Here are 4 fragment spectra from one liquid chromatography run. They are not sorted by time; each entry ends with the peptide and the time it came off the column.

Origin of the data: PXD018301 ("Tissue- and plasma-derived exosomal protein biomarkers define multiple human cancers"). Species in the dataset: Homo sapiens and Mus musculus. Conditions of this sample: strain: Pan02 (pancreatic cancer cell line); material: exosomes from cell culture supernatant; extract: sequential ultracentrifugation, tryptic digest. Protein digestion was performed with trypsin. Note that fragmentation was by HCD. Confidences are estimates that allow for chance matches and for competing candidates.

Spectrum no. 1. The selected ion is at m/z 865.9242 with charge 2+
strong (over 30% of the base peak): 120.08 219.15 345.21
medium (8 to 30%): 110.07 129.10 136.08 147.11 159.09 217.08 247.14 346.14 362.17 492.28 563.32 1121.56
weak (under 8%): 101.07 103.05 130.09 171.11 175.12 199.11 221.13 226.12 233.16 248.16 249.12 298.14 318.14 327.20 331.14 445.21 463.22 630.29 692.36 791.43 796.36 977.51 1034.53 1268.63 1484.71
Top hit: FVDTFSGWVEAFPTK, confident
Peak assignments:
F immonium	120.08
a2	219.15
y3	345.21
b2	247.14
y4	492.28
y10	1121.56
y1	147.11
b3	362.17
DT internal	217.08
y1-H2O	129.10
y5	563.32
W immonium	159.09
y2	248.16
y9	1034.53
y6	692.36
y7	791.43
b4-H2O	445.21
PT internal	199.11
b4	463.22
SGW internal	331.14
TF-CO internal	221.13
y3-H2O	327.20
y11	1268.63
y13	1484.71
y1-NH3	130.09
PT-CO internal	171.11
y8	977.51
TF internal	249.12
tR = 114.7 min

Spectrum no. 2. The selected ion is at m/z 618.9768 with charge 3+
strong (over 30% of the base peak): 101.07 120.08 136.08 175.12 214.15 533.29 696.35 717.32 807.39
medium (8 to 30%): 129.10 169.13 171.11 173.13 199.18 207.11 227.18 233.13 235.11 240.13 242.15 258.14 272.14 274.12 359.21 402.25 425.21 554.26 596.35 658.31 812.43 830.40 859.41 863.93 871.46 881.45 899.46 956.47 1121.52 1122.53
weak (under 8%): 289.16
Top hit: (+57.02)-ALLDRGESPYYMLNR, probable
Peak assignments:
a2	214.15
a1	101.07
y5	696.35
Y immonium	136.08
y13^2+	807.39
y4	533.29
y1	175.12
b8	899.46
y3	402.25
y6	859.41
b2	242.15
y7	956.47
b8-H2O	881.45
a8	871.46
LL-CO internal	199.18
y2-NH3	272.14
y14^2+	863.93
b7	812.43
LL internal	227.18
y2	289.16
tR = 80.8 min

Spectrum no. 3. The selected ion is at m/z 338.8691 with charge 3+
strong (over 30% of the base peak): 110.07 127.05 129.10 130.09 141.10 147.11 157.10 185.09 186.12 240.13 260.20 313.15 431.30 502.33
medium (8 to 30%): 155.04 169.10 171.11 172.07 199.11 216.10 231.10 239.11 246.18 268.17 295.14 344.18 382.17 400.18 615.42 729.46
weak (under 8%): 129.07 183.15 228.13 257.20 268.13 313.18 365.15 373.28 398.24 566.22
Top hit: SPTNLAK(+57.02)VK, probable
Peak assignments:
y1	147.11
y1-H2O	129.10
y1-NH3	130.09
y3	431.30
y4	502.33
a2	157.10
b2	185.09
PTN internal	313.15
b4	400.18
TN internal	216.10
y5	615.42
y2	246.18
b4-H2O	382.17
PTN-H2O internal	295.14
PT-CO internal	171.11
y6	729.46
PT internal	199.11
b3-H2O	268.13
NL internal	228.13
tR = 31.3 min

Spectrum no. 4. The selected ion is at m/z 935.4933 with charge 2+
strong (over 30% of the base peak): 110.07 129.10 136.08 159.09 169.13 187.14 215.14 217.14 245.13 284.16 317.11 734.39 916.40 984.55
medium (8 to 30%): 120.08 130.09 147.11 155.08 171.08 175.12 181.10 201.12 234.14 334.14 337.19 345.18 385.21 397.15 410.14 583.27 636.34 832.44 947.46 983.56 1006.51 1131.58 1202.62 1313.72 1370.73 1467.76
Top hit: TLSTPPAAALDLQEVESK, confident
Peak assignments:
a2	187.14
b2	215.14
y14^2+	734.39
y1-H2O	129.10
b3-H2O	284.16
y13	1370.73
y14	1467.76
y2	234.14
b4-H2O	385.21
y1	147.11
y10	1131.58
y11	1202.62
y7	832.44
y1-NH3	130.09
y3-H2O	345.18
PPAA internal	337.19
y8	947.46
tR = 87.7 min